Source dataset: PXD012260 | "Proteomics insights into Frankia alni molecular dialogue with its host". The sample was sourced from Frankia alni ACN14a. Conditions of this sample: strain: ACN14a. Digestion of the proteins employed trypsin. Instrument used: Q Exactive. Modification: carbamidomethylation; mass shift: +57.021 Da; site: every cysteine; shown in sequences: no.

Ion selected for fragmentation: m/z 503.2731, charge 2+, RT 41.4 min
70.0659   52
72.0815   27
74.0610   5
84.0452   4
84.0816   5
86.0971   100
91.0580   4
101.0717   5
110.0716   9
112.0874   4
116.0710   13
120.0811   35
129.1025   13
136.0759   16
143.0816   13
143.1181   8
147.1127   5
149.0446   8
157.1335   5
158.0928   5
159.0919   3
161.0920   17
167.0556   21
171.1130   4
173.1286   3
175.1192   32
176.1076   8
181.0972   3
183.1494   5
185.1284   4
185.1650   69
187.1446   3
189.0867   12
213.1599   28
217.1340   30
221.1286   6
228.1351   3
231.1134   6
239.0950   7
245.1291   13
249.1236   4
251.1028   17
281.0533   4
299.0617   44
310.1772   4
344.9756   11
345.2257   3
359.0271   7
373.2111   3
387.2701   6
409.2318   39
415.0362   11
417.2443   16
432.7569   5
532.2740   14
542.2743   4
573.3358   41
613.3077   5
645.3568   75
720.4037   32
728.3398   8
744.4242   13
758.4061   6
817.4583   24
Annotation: {"y1": 175.1192, "y3": 387.2701, "y5": 573.3358, "y6": 720.4037, "y7": 817.4583, "y7++": 409.2318, "b2": 189.0867, "y1-NH3": 158.0928, "a2": 161.0920, "IV-CO internal": 185.1650, "IV internal": 213.1599, "PF-CO internal": 217.1340, "PF internal": 245.1291, "Imm-P": 70.0659, "Imm-V": 72.0815, "Imm-T": 74.0610, "Imm-E-H2O": 84.0452, "Imm-L/I": 86.0971, "Imm-R-NH3": 112.0874, "Imm-F": 120.0811}
Best match: STPFGEIVR 99%
Modified residues: none
Monoisotopic mass: 1004.5291 Da
Error: +2.5 ppm
Bond coverage: 5 of 8
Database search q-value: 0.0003
Taxon: Frankia alni
Measured neutral mass: 1004.532 Da
Stretches of unproven order: S1-T2, G5-E6, I7-V8